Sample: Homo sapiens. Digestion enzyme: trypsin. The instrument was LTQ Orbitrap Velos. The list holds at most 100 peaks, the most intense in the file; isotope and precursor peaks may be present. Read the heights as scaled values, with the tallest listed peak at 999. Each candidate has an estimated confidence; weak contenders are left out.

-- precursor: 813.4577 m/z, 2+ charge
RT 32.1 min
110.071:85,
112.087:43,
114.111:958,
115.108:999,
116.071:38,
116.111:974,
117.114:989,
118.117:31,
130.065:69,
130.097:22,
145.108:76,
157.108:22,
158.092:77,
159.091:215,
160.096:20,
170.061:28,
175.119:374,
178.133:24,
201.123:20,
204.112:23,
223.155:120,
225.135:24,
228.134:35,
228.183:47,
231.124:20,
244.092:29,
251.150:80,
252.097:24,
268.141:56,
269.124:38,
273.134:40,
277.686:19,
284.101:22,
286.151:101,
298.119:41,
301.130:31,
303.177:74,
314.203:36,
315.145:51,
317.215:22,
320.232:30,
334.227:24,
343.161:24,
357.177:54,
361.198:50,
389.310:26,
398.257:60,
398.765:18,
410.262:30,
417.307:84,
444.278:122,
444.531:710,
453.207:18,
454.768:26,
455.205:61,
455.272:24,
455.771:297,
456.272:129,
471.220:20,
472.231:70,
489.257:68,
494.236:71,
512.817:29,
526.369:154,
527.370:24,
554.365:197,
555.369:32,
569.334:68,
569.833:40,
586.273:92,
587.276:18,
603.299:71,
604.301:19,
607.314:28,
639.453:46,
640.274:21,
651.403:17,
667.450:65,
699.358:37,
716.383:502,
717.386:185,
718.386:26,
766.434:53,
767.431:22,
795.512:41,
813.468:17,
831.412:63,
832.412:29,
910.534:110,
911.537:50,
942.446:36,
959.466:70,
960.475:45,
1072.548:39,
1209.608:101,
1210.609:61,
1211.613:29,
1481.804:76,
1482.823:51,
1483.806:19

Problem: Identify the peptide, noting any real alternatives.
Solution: [iTRAQ4plex]-K[iTRAQ4plex]HIQDLNWQR
Confidence: 99%
Next best: none found

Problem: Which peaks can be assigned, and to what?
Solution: immonium H = 110.07; immonium R-NH3 = 112.09; reporter ion = 114.11; reporter ion = 115.11; reporter ion = 116.11; reporter ion = 117.11; reporter ion 13C = 118.12; tag ion = 145.11; y1-H2O = 157.11; y1-NH3 = 158.09; immonium W = 159.09; immonium W 13C = 160.10; y1 = 175.12; int(HI-CO) = 223.16; int(LN) = 228.13; int(QD) = 244.09; int(HI) = 251.15; int(NW-CO) = 273.13; y2-NH3 = 286.15; int(NW) = 301.13; y2 = 303.18; int(WQ) = 315.15; int(DLN) = 343.16; int(IQD) = 357.18; a1 = 389.31; b1 = 417.31; b5++ = 455.77; b5++ 13C = 456.27; int(QDLN) = 471.22; y3-NH3 = 472.23; y3 = 489.26; int(HIQD) = 494.24; a2 = 526.37; a2 13C = 527.37; b2 = 554.37; b2 13C = 555.37; b7++ = 569.33; b7++ 13C = 569.83; y4-NH3 = 586.27; y4-NH3 13C = 587.28; y4 = 603.30; y4 13C = 604.30; a3 = 639.45; b3 = 667.45; y5-NH3 = 699.36; y5 = 716.38; y5 13C = 717.39; y5 13C2 = 718.39; b4 = 795.51; y6 = 831.41; y6 13C = 832.41; b5 = 910.53; b5 13C = 911.54; y7-NH3 = 942.45; y7 = 959.47; y7 13C = 960.48; y8 = 1072.55; y9 = 1209.61; y9 13C = 1210.61; y9 13C2 = 1211.61

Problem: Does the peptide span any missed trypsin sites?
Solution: 1 in total, after K1.